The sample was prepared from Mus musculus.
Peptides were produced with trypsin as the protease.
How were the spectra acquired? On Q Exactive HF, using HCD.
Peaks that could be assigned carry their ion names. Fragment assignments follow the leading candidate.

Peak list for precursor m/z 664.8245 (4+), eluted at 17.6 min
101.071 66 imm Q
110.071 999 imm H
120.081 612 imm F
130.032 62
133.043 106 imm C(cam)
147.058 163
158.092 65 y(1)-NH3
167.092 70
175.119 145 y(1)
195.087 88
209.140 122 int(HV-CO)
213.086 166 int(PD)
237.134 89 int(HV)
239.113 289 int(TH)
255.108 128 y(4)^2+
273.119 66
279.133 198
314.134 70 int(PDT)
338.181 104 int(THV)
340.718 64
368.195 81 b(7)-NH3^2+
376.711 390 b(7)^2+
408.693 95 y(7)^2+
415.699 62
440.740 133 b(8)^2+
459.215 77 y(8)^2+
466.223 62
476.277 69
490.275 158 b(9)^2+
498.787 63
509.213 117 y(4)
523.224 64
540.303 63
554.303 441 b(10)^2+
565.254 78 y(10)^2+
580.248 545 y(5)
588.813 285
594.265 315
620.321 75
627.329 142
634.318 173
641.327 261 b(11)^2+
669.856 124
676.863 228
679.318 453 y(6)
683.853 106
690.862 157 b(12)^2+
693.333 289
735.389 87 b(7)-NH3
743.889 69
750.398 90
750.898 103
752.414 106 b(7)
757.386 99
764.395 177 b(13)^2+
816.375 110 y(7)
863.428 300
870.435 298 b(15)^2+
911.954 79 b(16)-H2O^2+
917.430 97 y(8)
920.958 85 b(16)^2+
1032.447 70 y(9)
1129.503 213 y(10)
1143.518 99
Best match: RGGRPLDQVQC(+71.04)VFPDTHVAC(+57.02)SSR, fairly high
Chemical formula: C110H178N38O35S2; Precursor mass error: -2.6 ppm; Share of listed intensity explained: 67%; Bonds covered: 14 of 22; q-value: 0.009; Protein match: NACHT, LRR and PYD domains-containing protein 3 (Nlrp3, Q8R4B8); Residues: 694-716; Stretches of unproven order: R1-D7, C20-S22